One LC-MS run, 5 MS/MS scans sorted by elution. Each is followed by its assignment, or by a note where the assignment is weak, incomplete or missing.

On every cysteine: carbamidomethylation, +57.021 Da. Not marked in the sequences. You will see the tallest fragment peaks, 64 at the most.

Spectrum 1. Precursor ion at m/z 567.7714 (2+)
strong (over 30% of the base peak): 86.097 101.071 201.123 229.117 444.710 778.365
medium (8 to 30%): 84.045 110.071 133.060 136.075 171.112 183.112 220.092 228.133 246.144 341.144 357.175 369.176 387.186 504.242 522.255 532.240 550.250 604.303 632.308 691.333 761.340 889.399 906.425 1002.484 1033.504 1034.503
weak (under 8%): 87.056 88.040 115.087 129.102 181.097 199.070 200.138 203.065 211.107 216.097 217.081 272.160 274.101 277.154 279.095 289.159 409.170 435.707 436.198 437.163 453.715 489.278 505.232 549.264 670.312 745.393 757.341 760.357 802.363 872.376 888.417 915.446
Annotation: 133.060 y1 +N; 220.092 y2 +S; 489.278 y4 +RL; 604.303 y5 +D; 691.333 y6 +S; 778.365 y7 +S; 906.425 y8 +Q; 453.715 y8^2+; 229.117 b2 +DL; 357.175 b3 +Q; 802.363 b7; 915.446 b8 +L; 1002.484 b9 +S; 203.065 y2-NH3; 760.357 y7-H2O; 761.340 y7-NH3; 888.417 y8-H2O; 889.399 y8-NH3; 444.710 y8-H2O^2+; 211.107 b2-H2O; 88.040 a1; 201.123 a2; 216.097 internal-QS; 84.045 immonium Q-NH3; 86.097 immonium L/I; 87.056 immonium N; 101.071 immonium Q
Suggested sequence: DLQSSDRLSN (prob. 0.99)
Bonds covered: 8 of 9
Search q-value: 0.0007
Protein match: Glucose-6-phosphate 1-dehydrogenase (G6PD, P11413)
Protein's organism: Homo sapiens
Order taken from the database: D1-L2

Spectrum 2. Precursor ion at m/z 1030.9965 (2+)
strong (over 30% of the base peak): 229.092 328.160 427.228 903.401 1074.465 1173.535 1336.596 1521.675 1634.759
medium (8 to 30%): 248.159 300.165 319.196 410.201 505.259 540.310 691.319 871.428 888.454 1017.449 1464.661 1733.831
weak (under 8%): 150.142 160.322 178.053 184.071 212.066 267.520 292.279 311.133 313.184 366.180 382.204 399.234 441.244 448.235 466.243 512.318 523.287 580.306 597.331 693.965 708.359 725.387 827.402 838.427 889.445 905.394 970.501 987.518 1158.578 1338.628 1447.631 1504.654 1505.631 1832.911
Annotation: 248.159 y2 +TK; 319.196 y3 +A; 448.235 y4 +E; 505.259 y5 +G; 691.319 y7 +GE; 903.401 y9 +PD; 1017.449 y10 +N; 1074.465 y11 +G; 1173.535 y12 +V; 1336.596 y13 +Y; 1464.661 y14 +Q; 1521.675 y15 +G; 1634.759 y16 +L; 1733.831 y17 +V; 1832.911 y18 +V; 229.092 b2 +NN; 328.160 b3 +V; 427.228 b4 +V; 540.310 b5 +L; 597.331 b6 +G; 725.387 b7 +Q; 888.454 b8 +Y; 987.518 b9 +V; 1158.578 b11 +GN; 1447.631 y14-NH3; 1504.654 y15-NH3; 212.066 b2-NH3; 311.133 b3-NH3; 410.201 b4-NH3; 523.287 b5-NH3; 580.306 b6-NH3; 708.359 b7-NH3; 871.428 b8-NH3; 970.501 b9-NH3; 300.165 a3; 399.234 a4; 512.318 a5; 313.184 internal-NVV
Suggested sequence: NNVVLGQYVGNPDGEGEATK (prob. 0.99)
Bonds covered: 15 of 19
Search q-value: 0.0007
Protein match: Glucose-6-phosphate 1-dehydrogenase (G6PD, P11413)
Protein's organism: Homo sapiens
Order taken from the database: P12-D13, G14-E15, T19-K20

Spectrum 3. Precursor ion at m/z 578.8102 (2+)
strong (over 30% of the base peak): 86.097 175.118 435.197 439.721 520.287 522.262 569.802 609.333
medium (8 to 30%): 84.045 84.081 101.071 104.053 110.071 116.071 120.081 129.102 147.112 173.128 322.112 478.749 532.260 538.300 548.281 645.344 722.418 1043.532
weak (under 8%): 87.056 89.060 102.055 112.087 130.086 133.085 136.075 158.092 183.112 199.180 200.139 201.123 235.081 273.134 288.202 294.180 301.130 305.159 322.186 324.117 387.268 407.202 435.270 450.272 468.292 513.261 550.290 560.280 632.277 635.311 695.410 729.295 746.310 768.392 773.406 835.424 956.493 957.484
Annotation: 175.118 y1 +R; 322.186 y2 +F; 435.270 y3 +L; 609.333 y5 +SS; 722.418 y6 +I; 956.493 y8 +N[Ammonia-loss]H; 478.749 y8^2+; 1043.532 y9 +S; 522.262 y9^2+; 201.123 b2 +LS; 435.197 b4 +N[Ammonia-loss]H; 548.281 b5 +I; 635.311 b6 +S; 835.424 b8 +SL; 158.092 y1-NH3; 305.159 y2-NH3; 513.261 y9-H2O^2+; 183.112 b2-H2O; 173.128 a2; 407.202 a4; 520.287 a5; 569.802 p-H2O^2+; 235.081 internal-N[Ammonia-loss]H; 322.112 internal-SN[Ammonia-loss]H; 86.097 immonium L/I; 110.071 immonium H; 112.087 immonium R-NH3; 120.081 immonium F
Suggested sequence: LSN[Ammonia-loss]HISSLFR (prob. 0.75) / other (prob. 0.25)

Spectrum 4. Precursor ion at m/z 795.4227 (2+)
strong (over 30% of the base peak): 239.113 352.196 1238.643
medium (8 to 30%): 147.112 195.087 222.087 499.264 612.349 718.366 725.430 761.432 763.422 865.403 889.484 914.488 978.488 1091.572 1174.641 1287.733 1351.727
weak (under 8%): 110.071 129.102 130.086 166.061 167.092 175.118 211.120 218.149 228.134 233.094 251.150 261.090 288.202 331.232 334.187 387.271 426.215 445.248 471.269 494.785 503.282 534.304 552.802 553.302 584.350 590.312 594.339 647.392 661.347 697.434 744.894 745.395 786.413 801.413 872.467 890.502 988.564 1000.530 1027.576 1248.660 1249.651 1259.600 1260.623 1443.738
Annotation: 147.112 y1 +K; 218.149 y2 +A; 331.232 y3 +L; 503.282 y5 +GD; 590.312 y6 +S; 661.347 y7 +A; 718.366 y8 +G; 865.403 y9 +M[Oxidation]; 978.488 y10 +I; 1091.572 y11 +I; 1238.643 y12 +F; 1351.727 y13 +I; 744.894 y14^2+ +H; 239.113 b2 +TH; 352.196 b3 +I; 499.264 b4 +F; 612.349 b5 +I; 725.430 b6 +I; 872.467 b7 +M[Oxidation]; 1000.530 b9 +GA; 1259.600 b12 +SGD; 129.102 y1-H2O; 130.086 y1-NH3; 914.488 y10-CH4SO; 1027.576 y11-CH4SO; 1174.641 y12-CH4SO; 1287.733 y13-CH4SO; 334.187 b3-H2O; 594.339 b5-H2O; 211.120 a2; 471.269 a4; 584.350 a5; 697.434 a6; 763.422 p-CH4SO^2+; 786.413 p-H2O^2+; 251.150 internal-HI; 110.071 immonium H; 745.395 y14^2+ M+1
Suggested sequence: THIFIIM[Oxidation]GASGDLAK (prob. 0.99)
Bonds covered: 13 of 14
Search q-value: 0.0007
Protein match: Glucose-6-phosphate 1-dehydrogenase (G6PD, P11413)
Protein's organism: Homo sapiens
Order taken from the database: G11-D12

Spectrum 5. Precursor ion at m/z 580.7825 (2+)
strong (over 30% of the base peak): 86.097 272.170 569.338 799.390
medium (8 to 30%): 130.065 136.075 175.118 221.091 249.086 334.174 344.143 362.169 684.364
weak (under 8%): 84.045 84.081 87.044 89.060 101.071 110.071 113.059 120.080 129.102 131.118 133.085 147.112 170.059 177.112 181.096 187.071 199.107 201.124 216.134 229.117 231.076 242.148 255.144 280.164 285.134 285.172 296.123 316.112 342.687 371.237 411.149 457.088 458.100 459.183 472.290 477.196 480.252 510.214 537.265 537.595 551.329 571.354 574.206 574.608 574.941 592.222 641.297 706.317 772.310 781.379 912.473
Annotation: 175.118 y1 +R; 272.170 y2 +P; 371.237 y3 +V; 472.290 y4 +T; 569.338 y5 +P; 285.172 y5^2+; 684.364 y6 +D; 342.687 y6^2+; 799.390 y7 +D; 912.473 y8 +L; 249.086 b2 +[Formyl]-GY; 362.169 b3 +L; 477.196 b4 +D; 592.222 b5 +D; 255.144 y2-NH3; 551.329 y5-H2O; 781.379 y7-H2O; 231.076 b2-H2O; 459.183 b4-H2O; 574.206 b5-H2O; 772.310 b7-H2O; 221.091 a2; 334.174 a3; 181.096 internal-PT-H2O; 199.107 internal-PT; 201.124 internal-TV; 229.117 internal-LD; 344.143 internal-LDD; 86.097 immonium L/I; 136.075 immonium Y
Suggested sequence: [Formyl]-GYLDDPTVPR (prob. 0.85) / other (prob. 0.15)
Bonds covered: 8 of 9
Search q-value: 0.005
Protein match: Glucose-6-phosphate 1-dehydrogenase (G6PD, P11413)
Protein's organism: Homo sapiens
Order taken from the database: G1-Y2

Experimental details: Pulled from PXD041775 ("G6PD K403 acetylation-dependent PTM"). Derived from Homo sapiens. The sample: strain: HEK293T; material: immunoprecipitated Flag-tagged G6PD (gel band); extract: anti-Flag immunoprecipitation, in-gel tryptic digest. The proteins were cleaved with trypsin. Run on Q Exactive, fragmented with HCD.